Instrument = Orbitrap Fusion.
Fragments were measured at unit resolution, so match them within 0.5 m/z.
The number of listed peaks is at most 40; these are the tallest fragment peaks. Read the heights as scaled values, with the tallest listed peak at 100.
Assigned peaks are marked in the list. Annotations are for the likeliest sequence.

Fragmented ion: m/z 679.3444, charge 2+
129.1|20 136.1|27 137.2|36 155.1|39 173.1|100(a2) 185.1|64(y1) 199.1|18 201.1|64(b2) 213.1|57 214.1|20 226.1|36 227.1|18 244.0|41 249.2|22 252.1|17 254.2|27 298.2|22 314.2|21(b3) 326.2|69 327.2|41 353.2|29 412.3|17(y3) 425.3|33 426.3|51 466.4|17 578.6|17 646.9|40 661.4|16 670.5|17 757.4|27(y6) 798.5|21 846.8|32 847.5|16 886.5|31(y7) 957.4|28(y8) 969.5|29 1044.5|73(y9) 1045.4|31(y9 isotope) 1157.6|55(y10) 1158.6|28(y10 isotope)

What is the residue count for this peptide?
Peptide length = 12 residues.

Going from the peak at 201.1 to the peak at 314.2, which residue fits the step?
That is a gap of 113.1, so it matches leucine or isoleucine (L/I) (residue mass 113.1).

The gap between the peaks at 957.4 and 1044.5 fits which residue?
The residue mass of serine (S) is 87.0, which matches the gap of 87.1.

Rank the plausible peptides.
1. TVLSAESEELNR[+10.0083], probability 99%

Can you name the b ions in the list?
b2 and b3.

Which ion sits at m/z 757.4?
At m/z 757.4: y6, corresponding to the last 6 residues (SEELNR), charge 1+.

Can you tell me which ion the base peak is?
The ion observed at m/z 173.1 is a2. It represents the first 2 residues (TV), charge 1+, minus CO.